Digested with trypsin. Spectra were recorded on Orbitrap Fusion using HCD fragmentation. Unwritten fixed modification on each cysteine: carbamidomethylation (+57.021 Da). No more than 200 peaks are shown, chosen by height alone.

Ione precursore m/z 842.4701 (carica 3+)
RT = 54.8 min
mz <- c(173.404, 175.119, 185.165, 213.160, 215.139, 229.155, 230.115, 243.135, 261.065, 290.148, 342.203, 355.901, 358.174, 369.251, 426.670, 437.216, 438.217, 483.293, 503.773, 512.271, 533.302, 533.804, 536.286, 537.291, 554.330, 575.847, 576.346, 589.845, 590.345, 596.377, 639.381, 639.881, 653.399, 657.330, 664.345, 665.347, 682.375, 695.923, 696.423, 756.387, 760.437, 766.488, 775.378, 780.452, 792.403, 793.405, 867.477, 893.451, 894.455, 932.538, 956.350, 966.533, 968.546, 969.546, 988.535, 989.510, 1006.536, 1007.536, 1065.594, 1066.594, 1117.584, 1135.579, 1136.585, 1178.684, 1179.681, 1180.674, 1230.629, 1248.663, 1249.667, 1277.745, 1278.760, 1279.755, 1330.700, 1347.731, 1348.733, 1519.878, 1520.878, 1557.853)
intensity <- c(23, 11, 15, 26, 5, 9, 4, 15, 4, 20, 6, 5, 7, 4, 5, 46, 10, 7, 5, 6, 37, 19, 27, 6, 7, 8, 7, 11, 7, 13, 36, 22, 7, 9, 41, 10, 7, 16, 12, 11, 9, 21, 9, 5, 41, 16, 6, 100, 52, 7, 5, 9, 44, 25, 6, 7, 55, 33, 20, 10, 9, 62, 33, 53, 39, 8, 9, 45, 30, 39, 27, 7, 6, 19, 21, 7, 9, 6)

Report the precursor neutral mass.
2524.388 Da, obtained as 3 × (m/z − 1.00728).

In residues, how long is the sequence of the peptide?
The peptide is 24 residues long.

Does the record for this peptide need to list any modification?
No, there is none to report.

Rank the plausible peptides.
#1 IVVGGGLGLSDPIVLELTQQVFDR | very high

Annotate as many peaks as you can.
175.119 y1 +R | 290.148 y2 +D | 437.216 y3 +F | 536.286 y4 +V | 664.345 y5 +Q | 792.403 y6 +Q | 893.451 y7 +T | 1006.536 y8 +L | 503.773 y8++ | 1135.579 y9 +E | 1248.663 y10 +L | 1347.731 y11 +V | 1557.853 y13 +PI | 213.160 b2 +IV | 369.251 b4 +VG | 483.293 b6 +GG | 596.377 b7 +L | 653.399 b8 +G | 766.488 b9 +L | 968.546 b11 +SD | 1065.594 b12 +P | 1178.684 b13 +I | 1277.745 b14 +V | 1519.878 b16 +LE | 775.378 y6-NH3 | 988.535 y8-H2O | 989.510 y8-NH3 | 1330.700 y11-NH3 | 185.165 a2 | 215.139 int(LT) | 230.115 int(TQ) | 243.135 int(LE) | 342.203 int(VLE) | 358.174 int(TQQ) | 438.217 y3 13C | 537.291 y4 13C | 665.347 y5 13C | 793.405 y6 13C | 894.455 y7 13C | 969.546 b11 13C | 1007.536 y8 13C | 1066.594 b12 13C | 1136.585 y9 13C | 1179.681 b13 13C | 1249.667 y10 13C | 1348.733 y11 13C | 1520.878 b16 13C

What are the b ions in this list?
b2, b4, b6, b7, b8, b9, b11, b12, b13, b14 and b16.